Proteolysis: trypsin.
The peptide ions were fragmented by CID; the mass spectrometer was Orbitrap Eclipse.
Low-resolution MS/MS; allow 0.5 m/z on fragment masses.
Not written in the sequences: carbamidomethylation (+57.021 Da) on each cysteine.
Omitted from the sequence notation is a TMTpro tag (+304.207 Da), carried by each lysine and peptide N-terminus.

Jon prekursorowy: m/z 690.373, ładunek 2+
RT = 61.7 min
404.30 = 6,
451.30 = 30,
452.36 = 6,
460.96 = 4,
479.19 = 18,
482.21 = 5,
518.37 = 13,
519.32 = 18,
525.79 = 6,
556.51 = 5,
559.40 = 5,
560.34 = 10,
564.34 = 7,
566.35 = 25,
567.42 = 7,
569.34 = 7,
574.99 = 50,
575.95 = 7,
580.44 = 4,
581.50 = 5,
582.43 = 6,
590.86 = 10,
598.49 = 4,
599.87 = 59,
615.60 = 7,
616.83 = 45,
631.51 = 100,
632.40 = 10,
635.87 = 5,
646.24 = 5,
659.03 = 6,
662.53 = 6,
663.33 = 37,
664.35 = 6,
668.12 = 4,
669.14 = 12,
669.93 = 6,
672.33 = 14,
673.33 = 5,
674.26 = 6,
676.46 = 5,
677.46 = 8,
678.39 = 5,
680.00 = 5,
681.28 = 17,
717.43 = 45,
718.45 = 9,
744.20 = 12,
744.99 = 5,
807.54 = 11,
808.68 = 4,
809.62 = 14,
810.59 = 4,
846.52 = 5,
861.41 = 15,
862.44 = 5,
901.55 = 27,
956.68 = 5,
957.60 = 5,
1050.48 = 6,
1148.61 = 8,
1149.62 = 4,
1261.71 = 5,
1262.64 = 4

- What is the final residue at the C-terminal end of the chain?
  Tyrosine, symbol Y.

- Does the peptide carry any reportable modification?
  No, none to report.

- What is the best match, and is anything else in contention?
  TLPTPSPEAY [high, 99%]

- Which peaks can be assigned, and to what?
  479.19 (y4), 566.35 (y5), 663.33 (y6), 861.41 (y8), 519.32 (b2), 717.43 (b4), 901.55 (b6), 598.49 (b3-H2O), 681.28 (p-H2O++), 567.42 (y5 M+1), 664.35 (y6 M+1), 718.45 (b4 M+1), 862.44 (y8 M+1)

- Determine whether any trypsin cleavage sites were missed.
  Missed sites: 0.

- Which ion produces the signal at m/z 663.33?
  The identity of the m/z 663.33 peak is y6: the last 6 residues (PSPEAY), charge 1+.

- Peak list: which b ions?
  b2, b4 and b6.

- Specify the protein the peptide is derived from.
  Glutathione S-transferase theta-2B (GSTT2B, P0CG30), residues 224 to 233; it is shared, with other genes numbering 1.